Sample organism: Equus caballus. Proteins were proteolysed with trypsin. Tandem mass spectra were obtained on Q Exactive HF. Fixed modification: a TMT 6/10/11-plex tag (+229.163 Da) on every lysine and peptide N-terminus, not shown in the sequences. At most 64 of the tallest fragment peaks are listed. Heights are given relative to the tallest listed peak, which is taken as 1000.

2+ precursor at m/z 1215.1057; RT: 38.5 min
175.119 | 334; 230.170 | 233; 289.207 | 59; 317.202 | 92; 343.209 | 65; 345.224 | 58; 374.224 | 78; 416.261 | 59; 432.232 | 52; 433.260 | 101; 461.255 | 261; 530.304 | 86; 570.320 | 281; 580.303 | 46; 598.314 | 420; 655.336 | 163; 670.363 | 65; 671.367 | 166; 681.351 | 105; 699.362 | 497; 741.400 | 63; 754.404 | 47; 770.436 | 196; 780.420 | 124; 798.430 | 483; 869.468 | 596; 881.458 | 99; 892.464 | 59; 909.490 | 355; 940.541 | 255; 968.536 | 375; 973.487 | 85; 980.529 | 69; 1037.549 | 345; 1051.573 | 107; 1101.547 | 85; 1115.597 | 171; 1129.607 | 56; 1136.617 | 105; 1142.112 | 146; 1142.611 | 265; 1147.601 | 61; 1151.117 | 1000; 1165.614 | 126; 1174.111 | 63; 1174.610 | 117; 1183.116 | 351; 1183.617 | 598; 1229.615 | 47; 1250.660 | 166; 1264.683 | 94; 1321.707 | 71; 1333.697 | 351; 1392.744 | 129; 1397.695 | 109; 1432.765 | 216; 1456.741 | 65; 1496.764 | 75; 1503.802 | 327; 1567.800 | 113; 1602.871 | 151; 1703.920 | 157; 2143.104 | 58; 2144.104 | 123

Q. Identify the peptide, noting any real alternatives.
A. SGSHTVAVM[Oxidation]NVGAPAAGM[Oxidation]NAAVR
Assignment confidence: almost certain, 99%

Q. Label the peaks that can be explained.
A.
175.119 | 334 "y1"; 230.170 | 233 "intact tag"; 289.207 | 59 "a1"; 317.202 | 92 "b1"; 343.209 | 65 "none"; 345.224 | 58 "y3"; 374.224 | 78 "b2"; 416.261 | 59 "y4"; 432.232 | 52 "none"; 433.260 | 101 "a3"; 461.255 | 261 "b3"; 530.304 | 86 "y5"; 570.320 | 281 "a4"; 580.303 | 46 "b4-H2O"; 598.314 | 420 "b4"; 655.336 | 163 "none"; 670.363 | 65 "y7-CH4SO"; 671.367 | 166 "a5"; 681.351 | 105 "b5-H2O"; 699.362 | 497 "b5"; 741.400 | 63 "y8-CH4SO"; 754.404 | 47 "none"; 770.436 | 196 "a6"; 780.420 | 124 "b6-H2O"; 798.430 | 483 "b6"; 869.468 | 596 "b7"; 881.458 | 99 "none"; 892.464 | 59 "none"; 909.490 | 355 "y10-CH4SO"; 940.541 | 255 "a8"; 968.536 | 375 "b8"; 973.487 | 85 "y10"; 980.529 | 69 "y11-CH4SO"; 1037.549 | 345 "y12-CH4SO"; 1051.573 | 107 "b9-CH4SO"; 1101.547 | 85 "y12"; 1115.597 | 171 "none"; 1129.607 | 56 "none"; 1136.617 | 105 "y13-CH4SO"; 1142.112 | 146 "none"; 1142.611 | 265 "none"; 1147.601 | 61 "none"; 1151.117 | 1000 "none"; 1165.614 | 126 "b10-CH4SO"; 1174.111 | 63 "none"; 1174.610 | 117 "none"; 1183.116 | 351 "prec-CH4SO^2"; 1183.617 | 598 "prec-CH4SO^2+i"; 1229.615 | 47 "b10"; 1250.660 | 166 "y14-CH4SO"; 1264.683 | 94 "b11-CH4SO"; 1321.707 | 71 "b12-CH4SO"; 1333.697 | 351 "none"; 1392.744 | 129 "b13-CH4SO"; 1397.695 | 109 "y15-CH4SO"; 1432.765 | 216 "none"; 1456.741 | 65 "b13"; 1496.764 | 75 "y16-CH4SO"; 1503.802 | 327 "none"; 1567.800 | 113 "y17-CH4SO"; 1602.871 | 151 "none"; 1703.920 | 157 "none"; 2143.104 | 58 "none"; 2144.104 | 123 "none"

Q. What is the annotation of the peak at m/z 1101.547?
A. The peak at m/z 1101.547 comes from y12, that is, the last 12 residues (GAPAAGMNAAVR), charge 1+.

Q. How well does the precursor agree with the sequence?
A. The theoretical value, m/z 1215.1150, yields a relative error of -7.6 ppm.

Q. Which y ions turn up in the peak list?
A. y1, y3, y4, y5, y10 and y12.